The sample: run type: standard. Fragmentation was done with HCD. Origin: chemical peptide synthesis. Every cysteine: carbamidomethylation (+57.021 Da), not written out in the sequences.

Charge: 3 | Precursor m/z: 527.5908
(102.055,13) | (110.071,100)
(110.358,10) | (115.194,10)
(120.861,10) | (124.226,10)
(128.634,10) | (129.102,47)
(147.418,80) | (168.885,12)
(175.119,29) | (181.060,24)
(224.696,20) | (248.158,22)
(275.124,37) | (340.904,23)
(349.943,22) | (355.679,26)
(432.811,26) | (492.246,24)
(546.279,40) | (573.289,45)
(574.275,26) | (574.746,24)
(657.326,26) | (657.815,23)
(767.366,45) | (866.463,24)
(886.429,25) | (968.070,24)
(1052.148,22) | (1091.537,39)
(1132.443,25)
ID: HHSQPQVGHGHFGR
Confidence in the match: fairly confident, 90%
PTMs: none
Chemical formula: C68H97N27O18
Calculated mass: 1579.7505 Da
Matched intensity: 38%
Order not shown by the fragments: S3-Q4, P5-V7, G10-G13
Peaks accounted for:
  110.071 imm H
  175.119 y1
  275.124 b2
  355.679 y6++
  546.279 y10++
  573.289 y5
  767.366 y7
  1091.537 y10